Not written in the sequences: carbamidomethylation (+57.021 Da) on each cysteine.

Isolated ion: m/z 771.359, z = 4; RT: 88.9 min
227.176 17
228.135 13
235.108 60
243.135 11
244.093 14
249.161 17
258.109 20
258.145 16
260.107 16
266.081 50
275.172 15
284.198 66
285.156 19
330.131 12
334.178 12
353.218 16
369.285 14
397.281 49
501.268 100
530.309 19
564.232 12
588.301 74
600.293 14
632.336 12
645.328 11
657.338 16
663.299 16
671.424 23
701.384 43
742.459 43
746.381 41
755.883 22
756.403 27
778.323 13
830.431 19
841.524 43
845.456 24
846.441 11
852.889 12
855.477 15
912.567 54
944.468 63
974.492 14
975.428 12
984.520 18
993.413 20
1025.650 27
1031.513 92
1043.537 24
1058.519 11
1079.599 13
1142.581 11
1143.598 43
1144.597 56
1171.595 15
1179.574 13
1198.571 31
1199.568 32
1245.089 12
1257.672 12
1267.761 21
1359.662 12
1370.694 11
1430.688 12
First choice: AYVDDVDASGIASMQEAGMQVNELSPEQK - 90%
PTMs: none
Formula: C128H204N34O50S2
Calculated mass: 3081.3907 Da
Backbone bonds with an ion: 16 of 28
Measured neutral mass: 3081.407 Da
Residues the ladder does not order: A1-Y2, A8-G10, I11-E16, G18-M19, P26-E27, Q28-K29
Explained peaks:
227.176 17 ?
228.135 13 ?
235.108 60 b2
243.135 11 ?
244.093 14 ?
249.161 17 ?
258.109 20 int(EAG)
258.145 16 y2-NH3
260.107 16 int(AGM)
266.081 50 ?
275.172 15 y2
284.198 66 ?
285.156 19 ?
330.131 12 int(VDD)
334.178 12 b3
353.218 16 ?
369.285 14 ?
397.281 49 ?
501.268 100 y4
530.309 19 ?
564.232 12 b5
588.301 74 y5
600.293 14 ?
632.336 12 ?
645.328 11 ?
657.338 16 ?
663.299 16 b6
671.424 23 ?
701.384 43 y6
742.459 43 ?
746.381 41 ?
755.883 22 ?
756.403 27 ?
778.323 13 b7
830.431 19 y7
841.524 43 ?
845.456 24 ?
846.441 11 ?
852.889 12 ?
855.477 15 ?
912.567 54 ?
944.468 63 y8
974.492 14 ?
975.428 12 ?
984.520 18 ?
993.413 20 b10
1025.650 27 ?
1031.513 92 ?
1043.537 24 y9
1058.519 11 ?
1079.599 13 ?
1142.581 11 ?
1143.598 43 ?
1144.597 56 ?
1171.595 15 y10
1179.574 13 ?
1198.571 31 ?
1199.568 32 ?
1245.089 12 ?
1257.672 12 ?
1267.761 21 ?
1359.662 12 y12
1370.694 11 ?
1430.688 12 y13

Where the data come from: The sample was prepared from Paracoccus denitrificans PD1222. Sample conditions: strain: PD1222; material: cells; time: mid-exponential phase; extract: SDS lysate, tryptic peptides (SP3). Enzymatic digestion was performed using trypsin. Note that the instrument was Q Exactive.